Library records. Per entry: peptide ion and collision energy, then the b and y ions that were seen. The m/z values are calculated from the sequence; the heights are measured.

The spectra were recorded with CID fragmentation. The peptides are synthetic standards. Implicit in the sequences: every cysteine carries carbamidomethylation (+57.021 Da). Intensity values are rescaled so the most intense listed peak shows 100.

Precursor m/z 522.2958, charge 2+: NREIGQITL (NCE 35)
mz: 233.150, int: 21 "y2";
mz: 271.151, int: 2 "b2";
mz: 346.234, int: 7 "y3";
mz: 400.194, int: 6 "b3";
mz: 406.225, int: 15 "b7 2+";
mz: 456.749, int: 100 "b8 2+";
mz: 465.274, int: 6 "y8 2+";
mz: 474.292, int: 1 "y4";
mz: 513.278, int: 77 "b4";
mz: 531.314, int: 3 "y5";
mz: 570.299, int: 2 "b5";
mz: 644.398, int: 2 "y6";
mz: 698.358, int: 14 "b6";
mz: 773.440, int: 2 "y7";
mz: 811.442, int: 41 "b7";
mz: 912.490, int: 4 "b8"

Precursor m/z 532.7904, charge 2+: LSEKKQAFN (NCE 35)
mz: 201.123, int: 14 "b2";
mz: 280.129, int: 18 "y2";
mz: 293.682, int: 2 "b5 2+";
mz: 330.166, int: 6 "b3";
mz: 351.166, int: 5 "y3";
mz: 357.711, int: 5 "b6 2+";
mz: 368.211, int: 11 "y6 2+";
mz: 393.229, int: 5 "b7 2+";
mz: 432.732, int: 25 "y7 2+";
mz: 458.261, int: 36 "b4";
mz: 466.764, int: 100 "b8 2+";
mz: 476.248, int: 100 "y8 2+";
mz: 479.225, int: 10 "y4";
mz: 586.356, int: 14 "b5";
mz: 607.320, int: 25 "y5";
mz: 714.414, int: 21 "b6";
mz: 735.415, int: 31 "y6";
mz: 785.452, int: 24 "b7";
mz: 864.457, int: 14 "y7";
mz: 932.520, int: 17 "b8";
mz: 951.489, int: 4 "y8"

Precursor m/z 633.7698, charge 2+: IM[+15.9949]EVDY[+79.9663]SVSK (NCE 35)
mz: 234.145, int: 6 "y2";
mz: 261.127, int: 27 "b2";
mz: 333.213, int: 2 "y3";
mz: 390.169, int: 34 "b3";
mz: 420.245, int: 10 "y4";
mz: 439.189, int: 1 "y7 2+";
mz: 489.238, int: 24 "b4";
mz: 503.710, int: 3 "y8 2+";
mz: 577.228, int: 69 "y9 2+";
mz: 604.265, int: 23 "b5";
mz: 663.275, int: 27 "y5";
mz: 778.302, int: 86 "y6";
mz: 847.294, int: 5 "b6";
mz: 877.370, int: 75 "y7";
mz: 934.326, int: 2 "b7";
mz: 1006.413, int: 100 "y8";
mz: 1033.395, int: 4 "b8";
mz: 1120.427, int: 2 "b9";
mz: 1153.448, int: 5 "y9"

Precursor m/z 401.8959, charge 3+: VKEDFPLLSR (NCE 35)
mz: 175.119, int: 3 "y1";
mz: 188.121, int: 4 "y3 2+";
mz: 228.171, int: 2 "b2";
mz: 236.624, int: 1 "b4 2+";
mz: 244.663, int: 1 "y4 2+";
mz: 262.151, int: 26 "y2";
mz: 293.190, int: 88 "y5 2+";
mz: 310.158, int: 13 "b5 2+";
mz: 357.213, int: 3 "b3";
mz: 358.684, int: 87 "b6 2+";
mz: 366.724, int: 4 "y6 2+";
mz: 375.235, int: 100 "y3";
mz: 415.226, int: 30 "b7 2+";
mz: 424.237, int: 1 "y7 2+";
mz: 472.240, int: 14 "b4";
mz: 488.319, int: 36 "y4";
mz: 515.284, int: 1 "b9 2+";
mz: 552.806, int: 4 "y9 2+";
mz: 585.372, int: 15 "y5";
mz: 619.309, int: 41 "b5";
mz: 716.361, int: 6 "b6";
mz: 829.445, int: 5 "b7"